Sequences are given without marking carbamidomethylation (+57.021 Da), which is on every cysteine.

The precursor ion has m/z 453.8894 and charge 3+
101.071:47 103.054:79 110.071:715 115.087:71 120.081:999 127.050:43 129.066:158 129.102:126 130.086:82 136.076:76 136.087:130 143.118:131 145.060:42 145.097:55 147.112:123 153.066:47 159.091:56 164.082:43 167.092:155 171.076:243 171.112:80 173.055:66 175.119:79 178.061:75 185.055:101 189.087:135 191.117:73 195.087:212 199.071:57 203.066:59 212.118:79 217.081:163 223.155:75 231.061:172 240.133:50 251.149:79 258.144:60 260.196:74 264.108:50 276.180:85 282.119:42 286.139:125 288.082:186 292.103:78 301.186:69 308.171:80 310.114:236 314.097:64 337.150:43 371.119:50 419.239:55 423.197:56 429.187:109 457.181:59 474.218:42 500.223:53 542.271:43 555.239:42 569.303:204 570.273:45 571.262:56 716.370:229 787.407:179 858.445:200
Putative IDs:
  TDDGLAAFDGHLK: confident, 99%
PTMs: none
Elemental formula: C59H90N16O21
Monoisotopic mass: 1358.6466 Da
Bonds covered: 7 of 12
Protein match: Bm13887 (Bm13887, A0A1I9GD24)
Protein positions: 18-30
Taxon: Brugia malayi
Assignments:
120.081  F immonium
110.071  H immonium
310.114  DGH internal
716.370  y6
195.087  GH internal
569.303  y5
858.445  y8
288.082  DDG internal
787.407  y7
231.061  DD internal
217.081  b2
167.092  GH-28 internal
189.087  a2
143.118  GL-28 internal
129.102  y1-18
286.139  DGL internal
147.112  y1
130.086  y1-17
308.171  GHL internal
171.112  GL internal
251.149  HL internal
223.155  HL-28 internal
260.196  y2
173.055  DG internal
314.097  b3-18
203.066  DD-28 internal
457.181  FDGH internal
199.071  b2-18
423.197  DGHL internal
371.119  b4-18
145.060  DG-28 internal
555.239  b6-18

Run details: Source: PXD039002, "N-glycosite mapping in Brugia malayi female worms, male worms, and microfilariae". organism=Brugia malayi. The peptides result from digestion with trypsin. MS/MS on Q Exactive, fragmentation by HCD.